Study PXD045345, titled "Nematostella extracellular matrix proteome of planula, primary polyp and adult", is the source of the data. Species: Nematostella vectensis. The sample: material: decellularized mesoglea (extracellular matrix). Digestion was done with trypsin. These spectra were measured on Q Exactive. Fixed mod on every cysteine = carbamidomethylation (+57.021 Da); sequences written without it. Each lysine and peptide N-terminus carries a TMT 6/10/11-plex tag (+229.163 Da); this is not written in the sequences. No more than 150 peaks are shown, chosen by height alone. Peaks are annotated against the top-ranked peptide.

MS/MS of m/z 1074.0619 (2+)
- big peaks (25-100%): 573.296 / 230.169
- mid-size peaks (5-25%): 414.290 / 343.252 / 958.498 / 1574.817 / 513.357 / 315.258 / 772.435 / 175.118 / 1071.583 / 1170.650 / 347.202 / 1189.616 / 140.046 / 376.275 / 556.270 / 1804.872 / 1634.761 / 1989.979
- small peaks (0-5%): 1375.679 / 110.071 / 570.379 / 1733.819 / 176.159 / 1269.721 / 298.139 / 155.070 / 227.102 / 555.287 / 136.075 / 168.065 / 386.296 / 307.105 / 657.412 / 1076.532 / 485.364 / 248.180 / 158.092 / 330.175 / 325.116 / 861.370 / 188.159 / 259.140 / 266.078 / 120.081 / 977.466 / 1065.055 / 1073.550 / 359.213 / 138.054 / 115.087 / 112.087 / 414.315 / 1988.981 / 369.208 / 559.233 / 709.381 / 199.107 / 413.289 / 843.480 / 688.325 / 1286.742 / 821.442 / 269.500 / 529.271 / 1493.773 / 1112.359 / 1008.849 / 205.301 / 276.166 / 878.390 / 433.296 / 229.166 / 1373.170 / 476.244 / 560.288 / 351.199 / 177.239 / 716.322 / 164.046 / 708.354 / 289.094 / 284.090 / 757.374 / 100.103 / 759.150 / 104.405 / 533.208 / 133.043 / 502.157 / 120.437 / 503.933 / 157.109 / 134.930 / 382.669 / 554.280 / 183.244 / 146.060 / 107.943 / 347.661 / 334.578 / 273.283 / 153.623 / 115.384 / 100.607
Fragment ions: imm(R-NH3) 112.087, y1-H2O 157.109, y1-NH3 158.092, y1 175.118, int. PE-CO 199.107, int. PE 227.102, intact tag 230.169, y2-NH3 259.140, y2 276.166, int. PEA 298.139, a1 315.258, y3-NH3 330.175, b1 343.252, y3 347.202, a2 386.296, b2 414.290, y4 476.244, a3 485.364, b3 513.357, y5-H2O 555.287, y5-NH3 556.270, b4 570.379, y5 573.296, b5 657.412, y6 688.325, b6 772.435, b7 843.480, y7-NH3 861.370, y7 878.390, b8 958.498, y8 977.466, precursor-H2O^2 1065.055, b9 1071.583, y9 1076.532, b10 1170.650, y10 1189.616, b11 1269.721, y12 1375.679, b13 1574.817, y15 1634.761, y16 1733.819, y17 1804.872
Likeliest peptide: IAVGSDADIVVW(+3.99)DPEATR [0.90]
PTMs: oxidation to kynurenine on W12 | Molecular formula: C91[13C]4H152N23[15N]O32 | Error: -0.8 ppm | Share of listed intensity explained: 78% | Bond coverage: 17 of 17